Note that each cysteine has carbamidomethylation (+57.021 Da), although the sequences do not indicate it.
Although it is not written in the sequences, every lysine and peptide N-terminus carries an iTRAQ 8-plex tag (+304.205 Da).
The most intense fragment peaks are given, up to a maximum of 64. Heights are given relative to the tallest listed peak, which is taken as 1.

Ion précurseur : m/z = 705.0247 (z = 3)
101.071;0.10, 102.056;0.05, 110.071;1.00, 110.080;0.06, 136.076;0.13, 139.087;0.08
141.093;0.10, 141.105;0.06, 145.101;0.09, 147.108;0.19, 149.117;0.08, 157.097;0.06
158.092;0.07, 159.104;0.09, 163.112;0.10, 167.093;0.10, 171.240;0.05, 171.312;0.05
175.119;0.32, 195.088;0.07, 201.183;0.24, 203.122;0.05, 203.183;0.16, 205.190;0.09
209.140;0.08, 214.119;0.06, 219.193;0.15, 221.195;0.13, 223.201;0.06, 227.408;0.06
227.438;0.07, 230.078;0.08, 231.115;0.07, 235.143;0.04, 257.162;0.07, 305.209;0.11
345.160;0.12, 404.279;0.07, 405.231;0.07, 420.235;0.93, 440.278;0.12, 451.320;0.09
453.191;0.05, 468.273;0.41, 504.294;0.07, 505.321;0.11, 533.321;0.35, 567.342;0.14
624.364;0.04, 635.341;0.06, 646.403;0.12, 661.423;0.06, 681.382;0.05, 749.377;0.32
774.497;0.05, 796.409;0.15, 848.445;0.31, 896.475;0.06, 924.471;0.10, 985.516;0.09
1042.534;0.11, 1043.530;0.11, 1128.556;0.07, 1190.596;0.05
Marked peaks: 175.12 y1+ +R, 405.23 y3+ +MV, 504.29 y4+ +V, 635.34 y5+ +M, 749.38 y6+ +N, 848.45 y7+ +V, 985.52 y8+ +H, 1042.53 y9+ +G, 468.27 b1+ +Y, 567.34 b2+ +V, 624.36 b3+ +G, 681.38 b4+ +G, 796.41 b5+ +D, 924.47 b6+ +Q, 1128.56 b8+ +FG, 158.09 y1-NH3+, 257.16 y2-NH3+, 440.28 a1+, 896.48 a6+, 157.10 int VG, 167.09 int GH-CO, 195.09 int GH, 203.12 int MV-CO, 214.12 int VN, 230.08 int GGD, 231.12 int MV, 345.16 int VNM, 101.07 imm(Q), 110.07 imm(H), 136.08 imm(Y), 1043.53 y9+ isotope
Potential peptides:
1) YVGGDQFGHVNMVMVR (prob. 99%)
Chemical formula: C86[13C]7H145N26[15N]O25S2 | Theoretical neutral mass: 2112.0552 Da | Precursor error: -1.4 ppm | Intensity explained: 53% | Residues the ladder does not order: M14-V15

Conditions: The biological source of the sample is Capra hircus. Enzyme used for proteolysis: trypsin. The instrument used was Q Exactive HF.